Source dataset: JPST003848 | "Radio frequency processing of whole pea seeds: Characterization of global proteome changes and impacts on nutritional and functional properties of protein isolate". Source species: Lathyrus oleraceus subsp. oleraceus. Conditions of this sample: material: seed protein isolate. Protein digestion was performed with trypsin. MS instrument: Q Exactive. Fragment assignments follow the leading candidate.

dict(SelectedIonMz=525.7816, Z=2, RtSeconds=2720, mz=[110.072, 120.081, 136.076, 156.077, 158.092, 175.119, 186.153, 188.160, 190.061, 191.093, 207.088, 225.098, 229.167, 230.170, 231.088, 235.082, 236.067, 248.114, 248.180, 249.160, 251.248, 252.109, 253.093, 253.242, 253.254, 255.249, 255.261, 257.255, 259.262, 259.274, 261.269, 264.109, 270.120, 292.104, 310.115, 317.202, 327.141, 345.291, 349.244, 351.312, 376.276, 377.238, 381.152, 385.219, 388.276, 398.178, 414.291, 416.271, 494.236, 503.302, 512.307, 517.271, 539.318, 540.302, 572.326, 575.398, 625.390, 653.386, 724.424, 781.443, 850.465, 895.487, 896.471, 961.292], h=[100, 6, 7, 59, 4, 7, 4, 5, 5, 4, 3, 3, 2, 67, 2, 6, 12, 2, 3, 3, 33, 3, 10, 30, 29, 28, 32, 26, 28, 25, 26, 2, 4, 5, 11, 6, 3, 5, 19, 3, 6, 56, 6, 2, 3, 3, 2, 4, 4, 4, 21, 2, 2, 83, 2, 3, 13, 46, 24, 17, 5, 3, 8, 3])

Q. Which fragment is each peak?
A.
mz,ion
110.07,Imm-H
540.30,b_2+
230.17,intact tag
156.08,y_1+
377.24,b_1+
653.39,b_3+
724.42,b_4+
512.31,a_2+
349.24,a_1+
781.44,b_5+
625.39,a_3+
310.12,y_3-NH3+
253.09,y_2-NH3+
136.08,Imm-Y
120.08,Imm-F
381.15,y_4-NH3+
494.24,y_5-NH3+
270.12,y_2+
252.11,y_2-H2O+
895.49,b_6+
327.14,y_3+
398.18,y_4+
517.27,prec-NH3++

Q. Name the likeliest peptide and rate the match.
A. (+229.16)-FYLAGNH, 99%